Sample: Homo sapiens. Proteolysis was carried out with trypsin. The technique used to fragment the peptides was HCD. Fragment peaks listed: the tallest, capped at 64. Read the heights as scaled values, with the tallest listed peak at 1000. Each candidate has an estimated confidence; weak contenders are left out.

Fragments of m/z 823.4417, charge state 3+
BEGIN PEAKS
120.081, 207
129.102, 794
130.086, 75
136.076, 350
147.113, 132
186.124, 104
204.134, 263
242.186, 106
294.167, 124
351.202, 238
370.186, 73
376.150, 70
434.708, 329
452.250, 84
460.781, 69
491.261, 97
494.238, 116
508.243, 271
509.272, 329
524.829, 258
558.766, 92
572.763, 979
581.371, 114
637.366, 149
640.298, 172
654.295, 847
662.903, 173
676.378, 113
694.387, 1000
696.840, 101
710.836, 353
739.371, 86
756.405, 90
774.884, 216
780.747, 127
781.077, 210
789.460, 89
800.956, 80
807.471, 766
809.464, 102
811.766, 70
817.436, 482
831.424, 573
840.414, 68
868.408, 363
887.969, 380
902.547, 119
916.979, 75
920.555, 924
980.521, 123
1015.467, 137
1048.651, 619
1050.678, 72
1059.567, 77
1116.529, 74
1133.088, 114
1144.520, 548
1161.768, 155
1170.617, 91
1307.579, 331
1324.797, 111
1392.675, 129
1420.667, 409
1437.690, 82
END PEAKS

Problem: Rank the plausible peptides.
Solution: HRVTMNEFEYLKLLGKGTFGK
Probability correct: 99%

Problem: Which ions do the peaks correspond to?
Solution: 694.387 is y7, 572.763 is b9^2, 920.555 is y9, 654.295 is b10^2, 129.102 is y1-H2O, 807.471 is y8, 1048.651 is y10, 831.424 is b13^2, 1144.520 is b9, 817.436 is precursor-H2O^3, 1420.667 is b11, 887.969 is b14^2, 868.408 is b7, 710.836 is b11^2, 136.076 is Imm-Y, 1307.579 is b10, 509.272 is y5, 434.708 is b7^2, 508.243 is b8^2, 204.134 is y2, 524.829 is y10^2, 351.202 is y3, 774.884 is b12^2, 120.081 is Imm-F, 662.903 is y12^2, 637.366 is y6, 147.113 is y1, 1392.675 is a11, 294.167 is b2, 980.521 is b16^2, 902.547 is y9-H2O, 1133.088 is b19^2, 581.371 is y11^2, 676.378 is y7-H2O, 1324.797 is y12, 242.186 is int LK, 186.124 is y2-H2O, 491.261 is y5-H2O, 789.460 is y8-H2O, 739.371 is b6, 452.250 is y4, 800.956 is y14^2, 1059.567 is b18^2, 130.086 is y1-NH3, 1116.529 is a9, 370.186 is b6^2, 460.781 is y9^2, 840.414 is a7

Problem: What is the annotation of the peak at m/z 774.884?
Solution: The peak at m/z 774.884 is assigned to b12^2, which represents the first 12 residues (HRVTMNEFEYLK), charge 2+.

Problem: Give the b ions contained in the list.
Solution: b2, b6, b7, b8, b9, b10, b11, b12, b13, b14, b16, b18 and b19.

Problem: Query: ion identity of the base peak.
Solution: The peak at m/z 694.387 is y7: the last 7 residues (GKGTFGK), charge 1+.

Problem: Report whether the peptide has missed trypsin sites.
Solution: Cleavage was missed after R2, K12 and K16, for a total of 3.